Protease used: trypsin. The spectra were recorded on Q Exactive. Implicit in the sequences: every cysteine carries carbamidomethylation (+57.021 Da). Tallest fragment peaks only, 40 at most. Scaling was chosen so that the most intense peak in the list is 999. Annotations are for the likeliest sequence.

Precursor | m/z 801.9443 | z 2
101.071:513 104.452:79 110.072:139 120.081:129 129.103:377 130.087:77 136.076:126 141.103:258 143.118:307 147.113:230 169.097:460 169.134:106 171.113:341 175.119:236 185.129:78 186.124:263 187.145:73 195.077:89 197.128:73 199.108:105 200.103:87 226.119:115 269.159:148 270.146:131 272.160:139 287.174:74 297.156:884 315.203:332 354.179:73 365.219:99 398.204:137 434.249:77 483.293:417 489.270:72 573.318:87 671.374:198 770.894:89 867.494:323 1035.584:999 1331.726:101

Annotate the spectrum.
y1 (147.113), y3 (315.203), y5 (483.293), y7 (671.374), y9 (867.494), y9^2 (434.249), y11 (1035.584), y14 (1331.726), b2 (171.113), b3 (272.160), y1-H2O (129.103), y1-NH3 (130.087), y12-H2O^2 (573.318), a2 (143.118), int(PA-CO) (141.103), int(PA) (169.097), int(PV-CO) (169.134), int(PV) (197.128), int(TP) (199.108), int(AQ) (200.103), int(QP) (226.119), int(TPA) (270.146), int(PAQ) (297.156), int(PAPV) (365.219), int(TPAQ) (398.204), immonium Q (101.071)

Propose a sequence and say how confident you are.
GITPAQPAPVSTPAPAK
Confidence in the match: 0.99

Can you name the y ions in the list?
y1, y3, y5, y7, y9, y11 and y14.

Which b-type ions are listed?
b2 and b3.

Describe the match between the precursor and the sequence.
Against the calculated m/z of 801.9461, the error is -2.3 ppm.

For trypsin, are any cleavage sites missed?
There are none.